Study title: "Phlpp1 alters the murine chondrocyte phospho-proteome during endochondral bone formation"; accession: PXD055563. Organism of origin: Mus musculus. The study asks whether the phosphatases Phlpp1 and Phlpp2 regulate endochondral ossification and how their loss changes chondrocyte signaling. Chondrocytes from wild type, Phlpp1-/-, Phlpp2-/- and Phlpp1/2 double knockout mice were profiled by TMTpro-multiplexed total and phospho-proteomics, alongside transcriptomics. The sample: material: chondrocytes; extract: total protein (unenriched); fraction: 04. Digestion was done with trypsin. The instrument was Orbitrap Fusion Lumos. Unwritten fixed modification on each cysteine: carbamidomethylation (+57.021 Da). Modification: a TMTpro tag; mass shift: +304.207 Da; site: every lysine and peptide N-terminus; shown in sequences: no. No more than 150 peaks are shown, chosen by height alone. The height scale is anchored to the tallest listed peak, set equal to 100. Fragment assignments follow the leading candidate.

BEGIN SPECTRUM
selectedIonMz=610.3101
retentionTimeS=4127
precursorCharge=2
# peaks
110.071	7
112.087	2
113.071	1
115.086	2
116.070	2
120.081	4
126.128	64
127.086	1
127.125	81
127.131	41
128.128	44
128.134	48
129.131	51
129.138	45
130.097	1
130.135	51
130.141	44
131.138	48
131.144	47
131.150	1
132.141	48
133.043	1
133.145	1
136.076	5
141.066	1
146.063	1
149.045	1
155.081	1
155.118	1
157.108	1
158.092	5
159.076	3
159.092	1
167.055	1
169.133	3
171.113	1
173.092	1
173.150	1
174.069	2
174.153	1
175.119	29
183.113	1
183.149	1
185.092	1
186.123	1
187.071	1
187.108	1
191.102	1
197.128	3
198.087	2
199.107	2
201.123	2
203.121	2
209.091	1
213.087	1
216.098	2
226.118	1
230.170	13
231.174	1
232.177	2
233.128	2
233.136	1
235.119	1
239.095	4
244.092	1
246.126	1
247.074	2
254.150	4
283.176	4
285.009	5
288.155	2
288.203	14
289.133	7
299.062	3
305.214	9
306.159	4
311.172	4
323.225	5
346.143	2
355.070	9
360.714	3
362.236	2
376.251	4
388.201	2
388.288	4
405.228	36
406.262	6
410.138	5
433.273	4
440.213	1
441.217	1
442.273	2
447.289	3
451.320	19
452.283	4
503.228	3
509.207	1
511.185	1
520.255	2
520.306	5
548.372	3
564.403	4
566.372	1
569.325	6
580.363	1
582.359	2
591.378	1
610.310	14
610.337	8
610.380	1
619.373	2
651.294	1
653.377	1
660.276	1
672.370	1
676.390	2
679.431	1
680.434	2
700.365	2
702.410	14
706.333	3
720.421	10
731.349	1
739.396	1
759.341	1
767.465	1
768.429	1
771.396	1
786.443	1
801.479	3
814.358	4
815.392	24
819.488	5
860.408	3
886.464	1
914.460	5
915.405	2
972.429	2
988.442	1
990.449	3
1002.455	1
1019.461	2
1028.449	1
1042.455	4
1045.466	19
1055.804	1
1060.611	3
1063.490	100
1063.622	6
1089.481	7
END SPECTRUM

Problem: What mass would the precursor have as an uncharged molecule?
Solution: 1218.606 Da, i.e. (m/z − 1.00728) × 2.

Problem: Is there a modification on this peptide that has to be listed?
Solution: No, there is none to report.

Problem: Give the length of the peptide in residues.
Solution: 7 residues long.

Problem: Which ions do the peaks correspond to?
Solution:
175.12  y(1) +R
306.16  y(2) +M
405.23  y(3) +V
520.26  y(4) +D
651.29  y(5) +M
814.36  y(6) +Y
406.26  b(1) +T
569.33  b(2) +Y
700.37  b(3) +M
815.39  b(4) +D
914.46  b(5) +V
157.11  y(1)-18
158.09  y(1)-17
289.13  y(2)-17
388.20  y(3)-17
503.23  y(4)-17
672.37  a(3)
886.46  a(5)
610.31  precursor^2+
346.14  internal-MDV
410.14  internal-YMD
509.21  internal-YMDV
112.09  Imm-R-17
136.08  Imm-Y
305.21  intact tag
126.13  reporter ion
127.13  reporter ion
127.13  reporter ion
128.13  reporter ion
128.13  reporter ion
129.13  reporter ion
129.14  reporter ion
130.14  reporter ion
130.14  reporter ion
131.14  reporter ion
131.14  reporter ion
131.15  reporter ion
132.14  reporter ion
133.15  reporter ion

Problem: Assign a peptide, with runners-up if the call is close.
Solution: TYMDVMR, 99%